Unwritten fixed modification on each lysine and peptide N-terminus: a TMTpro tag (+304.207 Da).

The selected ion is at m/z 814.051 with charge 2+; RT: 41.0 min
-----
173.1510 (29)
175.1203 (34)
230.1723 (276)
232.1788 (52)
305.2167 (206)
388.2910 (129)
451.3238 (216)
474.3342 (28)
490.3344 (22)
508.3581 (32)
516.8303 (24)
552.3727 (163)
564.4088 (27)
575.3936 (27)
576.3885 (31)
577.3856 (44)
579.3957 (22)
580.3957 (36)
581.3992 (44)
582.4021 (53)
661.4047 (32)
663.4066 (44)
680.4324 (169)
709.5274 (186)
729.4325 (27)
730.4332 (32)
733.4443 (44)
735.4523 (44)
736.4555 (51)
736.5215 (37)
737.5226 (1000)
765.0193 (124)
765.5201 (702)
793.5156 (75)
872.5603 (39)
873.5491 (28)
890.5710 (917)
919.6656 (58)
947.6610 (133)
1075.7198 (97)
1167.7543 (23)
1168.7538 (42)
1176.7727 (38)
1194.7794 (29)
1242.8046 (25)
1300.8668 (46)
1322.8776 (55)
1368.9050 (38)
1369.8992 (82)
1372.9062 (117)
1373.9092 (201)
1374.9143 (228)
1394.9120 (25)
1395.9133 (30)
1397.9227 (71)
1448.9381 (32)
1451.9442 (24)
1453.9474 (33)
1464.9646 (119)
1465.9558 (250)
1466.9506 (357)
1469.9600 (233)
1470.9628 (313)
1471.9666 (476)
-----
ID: KPLSAAK, 90%
Monoisotopic mass: 1626.0650 Da
Explained intensity: 38%
Backbone bonds with an ion: 4 of 6
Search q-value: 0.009
Protein match: Sorbin and SH3 domain-containing protein 1 (Sorbs1, Q62417)
Position in protein: 511-517
Precursor neutral mass: 1626.087 Da
Stretches of unproven order: S4-A6
Labelled peaks:
-----
173.1510 (29) <none>
175.1203 (34) <none>
230.1723 (276) <none>
232.1788 (52) <none>
305.2167 (206) <tag ion>
388.2910 (129) <none>
451.3238 (216) <y1>
474.3342 (28) <none>
490.3344 (22) <none>
508.3581 (32) <none>
516.8303 (24) <none>
552.3727 (163) <none>
564.4088 (27) <none>
575.3936 (27) <none>
576.3885 (31) <none>
577.3856 (44) <none>
579.3957 (22) <none>
580.3957 (36) <none>
581.3992 (44) <none>
582.4021 (53) <none>
661.4047 (32) <none>
663.4066 (44) <y4-NH3>
680.4324 (169) <y4>
709.5274 (186) <a1>
729.4325 (27) <none>
730.4332 (32) <none>
733.4443 (44) <none>
735.4523 (44) <none>
736.4555 (51) <none>
736.5215 (37) <none>
737.5226 (1000) <b1>
765.0193 (124) <none>
765.5201 (702) <none>
793.5156 (75) <y5>
872.5603 (39) <y6-H2O>
873.5491 (28) <y6-NH3>
890.5710 (917) <y6>
919.6656 (58) <a3>
947.6610 (133) <b3>
1075.7198 (97) <none>
1167.7543 (23) <none>
1168.7538 (42) <none>
1176.7727 (38) <b6>
1194.7794 (29) <none>
1242.8046 (25) <none>
1300.8668 (46) <none>
1322.8776 (55) <none>
1368.9050 (38) <none>
1369.8992 (82) <none>
1372.9062 (117) <none>
1373.9092 (201) <none>
1374.9143 (228) <none>
1394.9120 (25) <none>
1395.9133 (30) <none>
1397.9227 (71) <none>
1448.9381 (32) <none>
1451.9442 (24) <none>
1453.9474 (33) <none>
1464.9646 (119) <none>
1465.9558 (250) <none>
1466.9506 (357) <none>
1469.9600 (233) <none>
1470.9628 (313) <none>
1471.9666 (476) <none>
-----

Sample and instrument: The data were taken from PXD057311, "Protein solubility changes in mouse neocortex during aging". Derived from Mus musculus. Digestion enzyme: trypsin. The peptide ions were fragmented by HCD; the mass spectrometer was Orbitrap Exploris 480.